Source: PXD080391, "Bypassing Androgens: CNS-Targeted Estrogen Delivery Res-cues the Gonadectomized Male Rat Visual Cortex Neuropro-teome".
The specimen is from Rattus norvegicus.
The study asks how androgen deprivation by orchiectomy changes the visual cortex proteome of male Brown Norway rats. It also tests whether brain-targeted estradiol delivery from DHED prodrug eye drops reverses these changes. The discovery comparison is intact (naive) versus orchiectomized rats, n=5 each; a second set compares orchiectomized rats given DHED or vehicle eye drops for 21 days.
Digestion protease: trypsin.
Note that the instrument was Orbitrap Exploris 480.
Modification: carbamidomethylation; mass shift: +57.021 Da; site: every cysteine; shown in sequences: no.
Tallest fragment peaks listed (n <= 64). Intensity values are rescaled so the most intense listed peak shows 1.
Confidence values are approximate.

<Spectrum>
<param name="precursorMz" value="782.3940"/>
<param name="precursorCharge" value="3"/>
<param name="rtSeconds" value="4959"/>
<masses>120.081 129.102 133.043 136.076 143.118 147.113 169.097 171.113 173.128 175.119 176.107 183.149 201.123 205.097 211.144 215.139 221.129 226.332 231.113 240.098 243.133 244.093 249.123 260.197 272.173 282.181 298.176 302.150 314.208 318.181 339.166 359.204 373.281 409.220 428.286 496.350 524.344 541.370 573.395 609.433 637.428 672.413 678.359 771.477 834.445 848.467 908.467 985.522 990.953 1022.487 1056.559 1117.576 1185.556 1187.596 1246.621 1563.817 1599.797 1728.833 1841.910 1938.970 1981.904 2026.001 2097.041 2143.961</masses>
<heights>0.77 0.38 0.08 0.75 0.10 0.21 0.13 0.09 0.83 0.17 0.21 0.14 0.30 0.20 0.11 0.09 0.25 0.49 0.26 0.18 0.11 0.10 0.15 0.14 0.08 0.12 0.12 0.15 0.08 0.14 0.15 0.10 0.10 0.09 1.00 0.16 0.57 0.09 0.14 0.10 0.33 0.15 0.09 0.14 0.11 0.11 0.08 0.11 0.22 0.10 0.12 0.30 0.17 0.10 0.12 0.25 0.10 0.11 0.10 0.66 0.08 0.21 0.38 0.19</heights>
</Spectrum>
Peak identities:
ion	m/z
immonium F	120.08
y1+	175.12
a2+	221.13
b2-H2O+	231.11
b2+	249.12
int. SPL	298.18
b3-H2O+	302.15
y8+	834.45
y14+	1599.80
y15+	1728.83
y16+	1841.91
y17+	1938.97
y18+	2026.00
y19+	2097.04
Sequences that fit:
1. FTASPLEEERFGFPAFSGISR (good)
Chemical formula: C108H157N27O32
Precursor mass error: +4.8 ppm
Explained intensity: 26%
Protein match: Biliverdin reductase A (Blvra, P46844)
Protein positions: 151-171
Probably co-isolated: TVYGGGCSEMLMAHAVTMLASR (3+, m/z 781.36): b2+ 201.12, y6+ 678.36, y8+ 848.47, y9+ 985.52, y10+ 1056.56, y11+ 1187.60